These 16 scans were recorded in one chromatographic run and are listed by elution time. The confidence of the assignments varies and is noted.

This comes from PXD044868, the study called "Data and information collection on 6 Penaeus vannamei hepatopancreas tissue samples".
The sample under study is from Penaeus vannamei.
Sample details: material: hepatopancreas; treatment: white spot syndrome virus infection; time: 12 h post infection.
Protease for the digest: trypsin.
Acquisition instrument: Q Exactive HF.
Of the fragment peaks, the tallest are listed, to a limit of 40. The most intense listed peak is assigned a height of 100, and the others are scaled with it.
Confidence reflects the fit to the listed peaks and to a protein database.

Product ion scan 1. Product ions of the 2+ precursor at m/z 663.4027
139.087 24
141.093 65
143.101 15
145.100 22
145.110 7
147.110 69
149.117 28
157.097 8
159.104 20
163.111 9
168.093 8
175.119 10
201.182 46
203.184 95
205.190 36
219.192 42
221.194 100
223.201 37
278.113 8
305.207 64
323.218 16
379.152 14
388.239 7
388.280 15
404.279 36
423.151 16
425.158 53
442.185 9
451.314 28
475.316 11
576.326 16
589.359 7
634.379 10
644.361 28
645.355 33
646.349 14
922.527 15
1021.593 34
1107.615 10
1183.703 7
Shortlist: no peptide assigned

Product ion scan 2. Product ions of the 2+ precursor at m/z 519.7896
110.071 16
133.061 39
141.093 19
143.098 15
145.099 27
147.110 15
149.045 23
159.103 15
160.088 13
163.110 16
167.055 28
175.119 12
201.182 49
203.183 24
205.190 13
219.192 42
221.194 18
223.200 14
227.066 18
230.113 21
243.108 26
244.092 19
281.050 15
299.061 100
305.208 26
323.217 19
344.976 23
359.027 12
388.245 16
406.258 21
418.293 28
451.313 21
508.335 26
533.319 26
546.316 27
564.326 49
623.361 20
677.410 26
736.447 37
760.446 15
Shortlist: {"(itraq8)-TGTLTQN": "highly likely"}
What each peak is: y1 133.061; y2-18 243.108; y2-17 244.092; b1 406.258; b3-18 546.316; b3 564.326; b4 677.410; b5-18 760.446

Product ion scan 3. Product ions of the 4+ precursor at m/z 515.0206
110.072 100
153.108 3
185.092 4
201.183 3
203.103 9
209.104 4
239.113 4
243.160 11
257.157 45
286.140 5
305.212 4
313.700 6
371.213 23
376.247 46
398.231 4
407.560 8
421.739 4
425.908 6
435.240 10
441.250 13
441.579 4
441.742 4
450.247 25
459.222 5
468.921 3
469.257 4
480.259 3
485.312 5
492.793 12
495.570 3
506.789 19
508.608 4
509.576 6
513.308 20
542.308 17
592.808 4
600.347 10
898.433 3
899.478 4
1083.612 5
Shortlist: unassigned

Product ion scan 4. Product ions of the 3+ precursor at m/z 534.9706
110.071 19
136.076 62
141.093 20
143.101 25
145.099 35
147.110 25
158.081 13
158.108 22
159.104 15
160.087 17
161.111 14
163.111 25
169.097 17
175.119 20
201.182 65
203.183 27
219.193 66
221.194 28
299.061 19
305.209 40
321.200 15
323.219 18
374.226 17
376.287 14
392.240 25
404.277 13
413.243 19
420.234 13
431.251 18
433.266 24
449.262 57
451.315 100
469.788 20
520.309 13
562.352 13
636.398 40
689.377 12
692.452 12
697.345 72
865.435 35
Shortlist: {"(itraq8)-GGDYPAVGQK(itraq8) selected as M+3": "more likely than not"}
What each peak is: imm. Y 136.076; y1 451.315; y2-17 562.352; y3 636.398; b4 697.345; b6 865.435

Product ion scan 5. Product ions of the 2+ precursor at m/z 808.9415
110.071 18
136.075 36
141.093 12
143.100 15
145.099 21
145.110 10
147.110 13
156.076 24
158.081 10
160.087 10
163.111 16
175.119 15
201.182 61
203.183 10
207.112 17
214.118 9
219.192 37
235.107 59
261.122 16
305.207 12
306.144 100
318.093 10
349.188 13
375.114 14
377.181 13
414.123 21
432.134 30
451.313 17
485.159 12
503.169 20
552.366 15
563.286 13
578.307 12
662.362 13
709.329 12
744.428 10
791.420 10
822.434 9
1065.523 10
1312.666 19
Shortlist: {"(itraq8)-GSEMLQDTK(itraq8)": "more likely than not"}
What each peak is: y1 451.313; y2 552.366; b3 578.307; b5 822.434; b7 1065.523

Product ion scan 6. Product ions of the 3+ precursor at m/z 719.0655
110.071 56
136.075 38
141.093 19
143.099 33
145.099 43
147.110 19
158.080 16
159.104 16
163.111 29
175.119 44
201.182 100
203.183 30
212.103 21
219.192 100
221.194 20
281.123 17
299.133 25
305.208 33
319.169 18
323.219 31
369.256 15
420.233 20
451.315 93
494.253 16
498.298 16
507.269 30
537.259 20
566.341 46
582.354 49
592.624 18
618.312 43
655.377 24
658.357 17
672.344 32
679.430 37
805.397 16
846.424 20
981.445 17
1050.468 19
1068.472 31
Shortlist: {"(itraq8)-K(itraq8)EESVQLDGLEGSR": "more likely than not"}
What each peak is: y1 175.119; whole tag 305.208; y3 319.169; b1^2 369.256; b3^2 498.298; y6 618.312; b6^2 655.377; y8 846.424

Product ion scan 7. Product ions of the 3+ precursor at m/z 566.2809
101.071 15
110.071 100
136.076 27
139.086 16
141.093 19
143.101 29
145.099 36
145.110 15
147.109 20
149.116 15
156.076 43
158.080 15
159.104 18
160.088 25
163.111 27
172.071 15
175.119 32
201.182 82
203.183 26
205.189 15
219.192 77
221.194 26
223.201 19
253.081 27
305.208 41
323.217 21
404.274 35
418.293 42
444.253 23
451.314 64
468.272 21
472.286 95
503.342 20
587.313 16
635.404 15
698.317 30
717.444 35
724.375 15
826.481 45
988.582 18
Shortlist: {"(itraq8)-YN(deam)DFQHDPLSR": "highly likely", "(itraq8)-YNDFQHDPLSR selected as M+1": "less likely"}
A deamidated peptide is hard to tell from a heavier isotope of the unmodified one.
What each peak is for the leading candidate: imm. Q 101.071; imm. H 110.071; imm. Y 136.076; y1 175.119; b1 468.272; y4 472.286; y5 587.313; b3 698.317; y6 724.375

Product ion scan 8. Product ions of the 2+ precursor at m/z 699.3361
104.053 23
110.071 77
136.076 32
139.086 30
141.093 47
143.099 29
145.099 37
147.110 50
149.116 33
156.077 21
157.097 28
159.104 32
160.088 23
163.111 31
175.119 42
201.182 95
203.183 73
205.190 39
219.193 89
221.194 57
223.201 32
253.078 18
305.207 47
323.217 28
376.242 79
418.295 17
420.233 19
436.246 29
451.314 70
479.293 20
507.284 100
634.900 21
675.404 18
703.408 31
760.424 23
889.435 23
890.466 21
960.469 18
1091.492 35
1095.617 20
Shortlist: {"(itraq8)-AMPVGTTDNMG": "about even"}
What each peak is: imm. M 104.053; a2 479.293; b2 507.284; b4 703.408; b5 760.424

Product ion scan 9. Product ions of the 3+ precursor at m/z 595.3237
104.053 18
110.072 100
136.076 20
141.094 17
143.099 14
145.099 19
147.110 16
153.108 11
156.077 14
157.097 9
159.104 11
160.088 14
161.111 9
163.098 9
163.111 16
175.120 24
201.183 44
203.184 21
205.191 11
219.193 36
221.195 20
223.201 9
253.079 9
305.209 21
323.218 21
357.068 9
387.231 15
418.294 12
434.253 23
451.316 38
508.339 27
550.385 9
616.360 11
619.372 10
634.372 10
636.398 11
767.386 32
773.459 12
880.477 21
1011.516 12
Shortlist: {"(itraq8)-EAFDLMHQGK(itraq8)": "almost certain"}
What each peak is: imm. M 104.053; imm. H 110.072; y4^2 387.231; b1 434.253; y1 451.316; y2 508.339; y3-17 619.372; y3 636.398; b4 767.386; y4 773.459; b5 880.477; b6 1011.516

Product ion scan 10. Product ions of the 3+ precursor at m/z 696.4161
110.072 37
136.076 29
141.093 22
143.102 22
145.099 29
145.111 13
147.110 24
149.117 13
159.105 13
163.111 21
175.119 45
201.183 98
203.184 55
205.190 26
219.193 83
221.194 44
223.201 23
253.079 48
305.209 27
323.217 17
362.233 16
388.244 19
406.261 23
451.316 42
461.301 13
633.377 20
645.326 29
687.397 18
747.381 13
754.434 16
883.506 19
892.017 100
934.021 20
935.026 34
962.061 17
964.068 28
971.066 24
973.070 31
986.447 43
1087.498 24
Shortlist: {"FK(itraq8)LETSIRDELK(itraq8)": "more likely than not"}
What each peak is: y1 451.316; y8^2 633.377; y10^2 754.434; y11-17^2 962.061

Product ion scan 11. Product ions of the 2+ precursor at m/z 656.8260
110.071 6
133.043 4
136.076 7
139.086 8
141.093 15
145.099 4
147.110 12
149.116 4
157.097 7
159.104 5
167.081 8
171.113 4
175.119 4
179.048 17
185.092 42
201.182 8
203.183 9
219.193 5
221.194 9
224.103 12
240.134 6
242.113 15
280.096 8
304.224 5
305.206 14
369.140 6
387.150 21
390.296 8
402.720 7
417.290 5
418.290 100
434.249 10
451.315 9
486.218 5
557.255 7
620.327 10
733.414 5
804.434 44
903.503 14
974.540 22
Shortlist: {"(itraq8)-EWITQATC(cam)": "about even"}
What each peak is: imm. C(cam) 133.043; y1 179.048; y2 280.096; b1 434.249; b2 620.327; b3 733.414

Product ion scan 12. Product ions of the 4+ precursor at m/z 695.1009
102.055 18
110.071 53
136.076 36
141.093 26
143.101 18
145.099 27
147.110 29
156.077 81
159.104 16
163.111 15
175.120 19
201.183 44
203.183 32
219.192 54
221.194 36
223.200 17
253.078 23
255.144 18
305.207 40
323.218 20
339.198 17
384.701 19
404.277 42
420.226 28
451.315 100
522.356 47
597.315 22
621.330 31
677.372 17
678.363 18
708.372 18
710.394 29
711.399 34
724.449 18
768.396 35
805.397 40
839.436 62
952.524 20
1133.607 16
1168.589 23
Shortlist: {"(itraq8)-VGC(cam)FALSEPGN(deam)GSDAGAASTTAK(itraq8)": "highly likely"}
What each peak is: imm. E 102.055; b1 404.277; y1 451.315; y2 522.356; b3 621.330; y4 724.449; b4 768.396; y15^2 805.397; b5 839.436; b6 952.524; b8 1168.589

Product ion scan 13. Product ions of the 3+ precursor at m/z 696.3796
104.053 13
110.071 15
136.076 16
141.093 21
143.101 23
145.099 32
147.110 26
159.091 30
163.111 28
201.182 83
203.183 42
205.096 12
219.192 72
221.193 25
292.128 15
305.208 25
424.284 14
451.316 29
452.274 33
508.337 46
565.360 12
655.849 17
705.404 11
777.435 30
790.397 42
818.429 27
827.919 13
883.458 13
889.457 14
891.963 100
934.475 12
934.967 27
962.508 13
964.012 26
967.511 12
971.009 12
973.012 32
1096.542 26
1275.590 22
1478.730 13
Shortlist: {"(itraq8)-FGSWSVWRPGDGK(itraq8)": "more likely than not"}
What each peak is: imm. W 159.091; a1 424.284; y1 451.316; b1 452.274; y2 508.337; b8^2 655.849; y5 777.435; b11^2 790.397; y12^2 818.429

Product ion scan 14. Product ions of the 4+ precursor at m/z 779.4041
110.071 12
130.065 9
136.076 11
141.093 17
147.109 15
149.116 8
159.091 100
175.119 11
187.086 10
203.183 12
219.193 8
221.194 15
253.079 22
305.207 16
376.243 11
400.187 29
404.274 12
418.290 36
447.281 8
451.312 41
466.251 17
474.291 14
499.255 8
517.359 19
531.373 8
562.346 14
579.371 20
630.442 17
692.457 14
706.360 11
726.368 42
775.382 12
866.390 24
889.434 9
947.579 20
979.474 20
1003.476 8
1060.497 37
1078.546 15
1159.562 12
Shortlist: {"(itraq8)-AASGDC(cam)IVSGWGALTEGGSSPSALQK(itraq8)": "highly likely"}
What each peak is: imm. W 159.091; b1 376.243; b2 447.281; y1 451.312; y6^2 474.291; y2-17 562.346; y2 579.371; y3 692.457; b5 706.360; b6 866.390; y6 947.579; b7 979.474; b8 1078.546

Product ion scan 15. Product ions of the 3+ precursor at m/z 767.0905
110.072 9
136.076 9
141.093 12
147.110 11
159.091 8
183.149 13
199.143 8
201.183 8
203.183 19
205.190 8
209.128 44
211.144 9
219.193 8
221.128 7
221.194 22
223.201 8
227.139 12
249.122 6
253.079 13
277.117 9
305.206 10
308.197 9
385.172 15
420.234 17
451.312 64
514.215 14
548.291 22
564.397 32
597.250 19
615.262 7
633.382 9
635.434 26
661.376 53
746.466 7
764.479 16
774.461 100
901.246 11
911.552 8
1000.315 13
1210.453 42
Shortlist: {"(itraq8)-DQIIPTGEETFEALK(itraq8)": "almost certain"}
What each peak is: int(IP-28) 183.149; int(IP) 211.144; int(TF-28) 221.128; int(TF) 249.122; int(FE) 277.117; int(PTGE) 385.172; b1 420.234; y1 451.312; b2 548.291; y2 564.397; a3 633.382; y3 635.434; b3 661.376; y4-18 746.466; y4 764.479; b4 774.461; y5 911.552

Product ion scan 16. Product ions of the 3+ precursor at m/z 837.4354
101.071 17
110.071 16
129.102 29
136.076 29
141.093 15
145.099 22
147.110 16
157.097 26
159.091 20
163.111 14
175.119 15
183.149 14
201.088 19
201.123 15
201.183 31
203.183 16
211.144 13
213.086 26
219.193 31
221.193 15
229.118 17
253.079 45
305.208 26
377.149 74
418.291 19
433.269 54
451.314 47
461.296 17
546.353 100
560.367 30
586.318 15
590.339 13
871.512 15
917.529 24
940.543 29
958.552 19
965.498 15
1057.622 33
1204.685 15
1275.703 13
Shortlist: {"(itraq8)-QIPLDSVFAQDEM(ox)IDVIGVT": "highly likely"}
What each peak is: imm. Q 101.071; y2-18 201.123; b1 433.269; b2 546.353; b5 871.512; b6-18 940.543; b6 958.552; b7 1057.622; b8 1204.685; b9 1275.703